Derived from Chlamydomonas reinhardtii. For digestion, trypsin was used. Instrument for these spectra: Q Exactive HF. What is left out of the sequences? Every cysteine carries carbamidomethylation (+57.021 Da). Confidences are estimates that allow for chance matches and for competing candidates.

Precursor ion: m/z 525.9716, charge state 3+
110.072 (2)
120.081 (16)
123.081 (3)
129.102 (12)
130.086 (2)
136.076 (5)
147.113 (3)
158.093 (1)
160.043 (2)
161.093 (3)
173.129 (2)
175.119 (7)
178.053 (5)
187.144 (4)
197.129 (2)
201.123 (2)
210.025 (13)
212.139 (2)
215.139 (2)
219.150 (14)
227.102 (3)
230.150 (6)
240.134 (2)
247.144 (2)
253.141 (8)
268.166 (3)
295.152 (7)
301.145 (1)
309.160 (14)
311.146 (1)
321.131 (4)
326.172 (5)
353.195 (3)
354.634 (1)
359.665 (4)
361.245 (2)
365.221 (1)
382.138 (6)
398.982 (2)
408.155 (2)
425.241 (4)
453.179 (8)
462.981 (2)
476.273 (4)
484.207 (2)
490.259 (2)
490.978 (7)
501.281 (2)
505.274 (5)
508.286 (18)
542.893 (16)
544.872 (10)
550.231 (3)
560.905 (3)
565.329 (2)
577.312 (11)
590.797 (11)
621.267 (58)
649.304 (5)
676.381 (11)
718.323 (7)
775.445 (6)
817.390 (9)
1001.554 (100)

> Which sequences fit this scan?
FVVTKPEVVTDTLK, probability 0.99

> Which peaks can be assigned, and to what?
1001.554 y9, 120.081 immonium F, 219.150 a2, 129.102 y1-H2O, 676.381 y6, 577.312 y5, 775.445 y7, 326.172 internal PEV, 476.273 y4, 425.241 internal PEVV, 147.113 y1, 247.144 b2, 565.329 y10++, 501.281 y9++, 130.086 y1-NH3, 361.245 y3

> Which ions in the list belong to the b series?
b2.

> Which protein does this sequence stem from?
Mitochondrial inner membrane translocase (CHLRE_10g434250v5, A0A2K3DA29), residues 134 to 147.

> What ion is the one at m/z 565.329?
At m/z 565.329 the ion is y10++, which denotes the last 10 residues (KPEVVTDTLK), charge 2+.

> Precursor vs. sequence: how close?
The calculated m/z comes out at 525.9713, for an error of +0.6 ppm.